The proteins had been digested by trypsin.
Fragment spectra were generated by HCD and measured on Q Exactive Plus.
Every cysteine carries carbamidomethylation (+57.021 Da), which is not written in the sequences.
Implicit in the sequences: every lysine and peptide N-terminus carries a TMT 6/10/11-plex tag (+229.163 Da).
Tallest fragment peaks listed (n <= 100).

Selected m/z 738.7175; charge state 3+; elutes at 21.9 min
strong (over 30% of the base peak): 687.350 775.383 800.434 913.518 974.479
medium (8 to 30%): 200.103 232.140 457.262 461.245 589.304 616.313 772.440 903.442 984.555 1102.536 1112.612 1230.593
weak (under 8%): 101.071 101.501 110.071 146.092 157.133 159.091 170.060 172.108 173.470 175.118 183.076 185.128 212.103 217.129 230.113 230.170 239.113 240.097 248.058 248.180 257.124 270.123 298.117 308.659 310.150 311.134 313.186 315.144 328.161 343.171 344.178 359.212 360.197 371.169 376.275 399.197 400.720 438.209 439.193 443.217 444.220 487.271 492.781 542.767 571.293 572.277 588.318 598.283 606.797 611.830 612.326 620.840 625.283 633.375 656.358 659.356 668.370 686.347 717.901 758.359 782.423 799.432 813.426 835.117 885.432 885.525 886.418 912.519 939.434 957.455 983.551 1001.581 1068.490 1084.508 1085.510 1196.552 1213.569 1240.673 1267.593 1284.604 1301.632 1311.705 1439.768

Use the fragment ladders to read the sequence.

The neutral mass is 2213.131 Da for the 3+ precursor at m/z 738.7175.

The y ladder begins at 19.018 (water plus a proton) and is read from the C-terminus:
y1 175.118: +156.100 = R
y2 232.140: +57.022 = G
y3 360.197: +128.057 = Q
y4 461.245: +101.048 = T
y5 589.304: +128.059 = Q
y6 775.383: +186.079 = W
y7 903.442: +128.059 = Q
y8 974.479: +71.037 = A
y9 1102.536: +128.057 = Q
y10 1230.593: +128.057 = Q
y11 1301.632: +71.039 = A
Interval from the last y ion to the full peptide (MH+): 912.51 = an unread stretch

b series, read from the N-terminus, starting from a proton (1.007):
b1 359.212: +358.205 = E with the terminal +229.16
b2 487.271: +128.059 = Q
b3 616.313: +129.042 = E
b4 687.350: +71.037 = A
b5 800.434: +113.084 = L/I
b6 913.518: +113.084 = L/I
b7 984.555: +71.037 = A
b8 1112.612: +128.057 = Q
b9 1240.673: +128.061 = Q
b10 1311.705: +71.032 = A
b11 1439.768: +128.063 = Q

Match: EQEALLAQQAQWQTQGR, calculated mass 2213.139 Da. Telling L from I takes more than these masses.

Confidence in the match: 99%
Peak annotations: 175.118 = y1, 232.140 = y2, 360.197 = y3, 461.245 = y4, 589.304 = y5, 775.383 = y6, 903.442 = y7, 974.479 = y8, 1102.536 = y9, 1230.593 = y10, 1301.632 = y11, 359.212 = b1, 487.271 = b2, 616.313 = b3, 687.350 = b4, 800.434 = b5, 913.518 = b6, 984.555 = b7, 1112.612 = b8, 1240.673 = b9, 1311.705 = b10, 1439.768 = b11, 343.171 = y3-NH3, 444.220 = y4-NH3, 571.293 = y5-H2O, 572.277 = y5-NH3, 758.359 = y6-NH3, 885.432 = y7-H2O, 886.418 = y7-NH3, 443.217 = y7-H2O^2, 957.455 = y8-NH3, 1085.510 = y9-NH3, 542.767 = y9-H2O^2, 1213.569 = y10-NH3, 606.797 = y10-H2O^2, 1284.604 = y11-NH3, 782.423 = b5-H2O, 588.318 = a3, 659.356 = a4, 772.440 = a5, 885.525 = a6, 157.133 = int AL-CO, 172.108 = int AQ-CO, 185.128 = int AL, 200.103 = int AQ, 212.103 = int QT-H2O, 230.113 = int QT, 257.124 = int QQ, 313.186 = int LAQ, 315.144 = int QW, 328.161 = int AQQ, 399.197 = int AQQA, 101.071 = immonium Q, 159.091 = immonium W, 230.170 = cleaved tag